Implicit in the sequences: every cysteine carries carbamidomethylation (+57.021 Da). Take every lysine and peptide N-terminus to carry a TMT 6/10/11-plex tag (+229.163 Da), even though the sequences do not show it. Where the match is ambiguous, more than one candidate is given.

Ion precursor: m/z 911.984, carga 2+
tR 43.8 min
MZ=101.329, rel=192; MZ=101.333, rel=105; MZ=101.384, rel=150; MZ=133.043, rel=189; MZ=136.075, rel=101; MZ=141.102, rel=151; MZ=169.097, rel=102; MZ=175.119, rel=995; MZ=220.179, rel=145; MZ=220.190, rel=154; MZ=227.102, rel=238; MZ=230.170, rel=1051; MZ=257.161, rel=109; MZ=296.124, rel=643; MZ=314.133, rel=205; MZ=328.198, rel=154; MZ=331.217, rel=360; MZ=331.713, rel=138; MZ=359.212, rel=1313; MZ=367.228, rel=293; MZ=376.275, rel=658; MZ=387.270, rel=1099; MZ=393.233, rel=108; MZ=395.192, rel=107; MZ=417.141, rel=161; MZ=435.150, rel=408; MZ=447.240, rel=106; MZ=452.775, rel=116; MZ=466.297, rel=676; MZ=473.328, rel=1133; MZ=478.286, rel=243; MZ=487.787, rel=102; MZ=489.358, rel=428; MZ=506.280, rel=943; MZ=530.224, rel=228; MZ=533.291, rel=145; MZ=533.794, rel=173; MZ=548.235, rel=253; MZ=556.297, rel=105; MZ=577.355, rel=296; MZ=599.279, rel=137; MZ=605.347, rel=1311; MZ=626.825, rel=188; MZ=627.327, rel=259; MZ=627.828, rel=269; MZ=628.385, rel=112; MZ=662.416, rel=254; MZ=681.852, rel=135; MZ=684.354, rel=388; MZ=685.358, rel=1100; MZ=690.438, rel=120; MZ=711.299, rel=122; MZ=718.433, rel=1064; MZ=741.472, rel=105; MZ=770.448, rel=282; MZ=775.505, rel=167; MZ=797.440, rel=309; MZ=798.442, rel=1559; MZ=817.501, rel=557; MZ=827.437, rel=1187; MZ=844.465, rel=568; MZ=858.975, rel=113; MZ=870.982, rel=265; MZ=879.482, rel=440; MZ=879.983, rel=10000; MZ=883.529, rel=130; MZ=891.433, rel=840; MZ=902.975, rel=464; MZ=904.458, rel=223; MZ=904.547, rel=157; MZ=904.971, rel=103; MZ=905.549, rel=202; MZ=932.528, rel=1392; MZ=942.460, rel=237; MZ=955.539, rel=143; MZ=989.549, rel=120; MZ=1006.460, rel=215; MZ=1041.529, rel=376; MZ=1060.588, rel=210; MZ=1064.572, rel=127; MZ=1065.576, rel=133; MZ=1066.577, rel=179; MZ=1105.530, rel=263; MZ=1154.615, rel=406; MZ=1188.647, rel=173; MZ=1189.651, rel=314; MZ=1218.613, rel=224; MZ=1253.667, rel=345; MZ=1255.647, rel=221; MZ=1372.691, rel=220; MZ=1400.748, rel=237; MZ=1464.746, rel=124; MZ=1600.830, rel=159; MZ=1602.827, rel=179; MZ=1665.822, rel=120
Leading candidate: EFVIVDGAM[Oxidation]NDLVR [very high]
Modifications: oxidation on M9
Calculated monoisotopic mass: 1821.9498 Da
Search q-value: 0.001
Measured neutral mass: 1821.953 Da
Residues the ladder does not order: M9-D11, L12-V13
Peak labels: y1 +R 175.119, y3 +LV 387.270, y8 891.433, y9 +D 1006.460, y10 +V 1105.530, y11 +I 1218.613, y13 +FV 1464.746, b1 +E 359.212, b2 +F 506.280, b3 +V 605.347, b4 +I 718.433, b5 +V 817.501, b6 +D 932.528, b7 +G 989.549, b8 +A 1060.588, y2-17 257.161, y8-64 827.437, y9-64 942.460, y10-64 1041.529, y11-64 1154.615, y13-64 1400.748, b11-64 1372.691, a1 331.217, a2 478.286, a3 577.355, a4 690.438, parent-64^2 879.983, parent-18^2 902.975, tag ion 230.170

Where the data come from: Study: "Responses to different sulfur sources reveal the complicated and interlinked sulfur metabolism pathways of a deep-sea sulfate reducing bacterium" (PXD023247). Sample source (organism): Oceanidesulfovibrio marinus. Sample details: run type: fraction series; strain: CS1; material: cells. Peptides were produced with trypsin as the protease. Acquisition details: instrument Q Exactive Plus, fragmentation HCD.